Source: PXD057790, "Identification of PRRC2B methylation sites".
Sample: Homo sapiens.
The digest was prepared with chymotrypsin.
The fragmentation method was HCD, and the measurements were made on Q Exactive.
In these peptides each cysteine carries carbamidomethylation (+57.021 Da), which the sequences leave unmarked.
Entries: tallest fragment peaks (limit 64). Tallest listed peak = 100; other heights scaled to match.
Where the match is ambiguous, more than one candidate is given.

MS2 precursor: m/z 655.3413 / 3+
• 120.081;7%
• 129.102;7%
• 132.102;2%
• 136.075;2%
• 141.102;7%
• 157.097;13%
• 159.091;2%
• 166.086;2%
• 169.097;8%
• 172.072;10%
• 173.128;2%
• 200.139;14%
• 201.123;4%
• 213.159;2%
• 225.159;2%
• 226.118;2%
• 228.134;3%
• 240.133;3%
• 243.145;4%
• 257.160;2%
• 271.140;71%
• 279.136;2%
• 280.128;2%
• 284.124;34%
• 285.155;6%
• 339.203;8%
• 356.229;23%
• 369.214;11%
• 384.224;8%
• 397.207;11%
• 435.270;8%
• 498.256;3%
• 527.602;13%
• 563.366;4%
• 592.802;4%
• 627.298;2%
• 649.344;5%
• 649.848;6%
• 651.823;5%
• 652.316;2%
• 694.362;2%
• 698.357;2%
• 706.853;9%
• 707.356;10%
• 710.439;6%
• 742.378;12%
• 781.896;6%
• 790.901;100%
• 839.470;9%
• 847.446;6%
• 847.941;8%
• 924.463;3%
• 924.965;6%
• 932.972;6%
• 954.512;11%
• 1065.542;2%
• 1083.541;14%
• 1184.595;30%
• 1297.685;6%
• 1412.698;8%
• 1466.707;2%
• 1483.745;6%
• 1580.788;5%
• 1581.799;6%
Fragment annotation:
| m/z | ion |
|---|---|
| 166.086 | y1 +F |
| 435.270 | y3 +RL |
| 563.366 | y4 +K |
| 710.439 | y5 +F |
| 839.470 | y6 +E |
| 954.512 | y7 +D |
| 1083.541 | y8 +E |
| 1184.595 | y9 +T |
| 592.802 | y9^2 |
| 1297.685 | y10 +I |
| 649.344 | y10^2 |
| 1412.698 | y11 +D |
| 706.853 | y11^2 |
| 1483.745 | y12 +A |
| 742.378 | y12^2 |
| 1580.788 | y13 +P |
| 790.901 | y13^2 |
| 847.446 | y14^2 +L |
| 932.972 | y16^2 +GN |
| 157.097 | b2 +VG |
| 271.140 | b3 +N |
| 384.224 | b4 +L |
| 1065.542 | y8-18 |
| 1466.707 | y12-17 |
| 781.896 | y13-18^2 |
| 924.463 | y16-17^2 |
| 129.102 | a2 |
| 243.145 | a3 |
| 356.229 | a4 |
| 141.102 | int(PA-28) |
| 169.097 | int(PA) |
| 172.072 | int(GN) |
| 200.139 | int(NL-28) |
| 228.134 | int(NL) |
| 284.124 | int(PAD) |
| 285.155 | int(GNL) |
| 397.207 | int(LPAD) |
| 498.256 | int(PADIT) |
| 627.298 | int(PADITE) |
| 120.081 | immonium F |
| 649.848 | y10^2 isotope |
| 707.356 | y11^2 isotope |
| 847.941 | y14^2 isotope |
| 924.965 | y16-17^2 isotope |
| 1581.799 | y13 isotope |
Shortlist: {"VGNLPADITEDEFKRLF": "99%"}
Modified residues: none; Elemental formula: C89H138N22O28; Mass error: -1.5 ppm; Share of listed intensity explained: 88%; Bonds covered: 15 of 16; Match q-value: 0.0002; Protein: Splicing factor, proline- and glutamine-rich (SFPQ, P23246); Observed mass: 1963.002 Da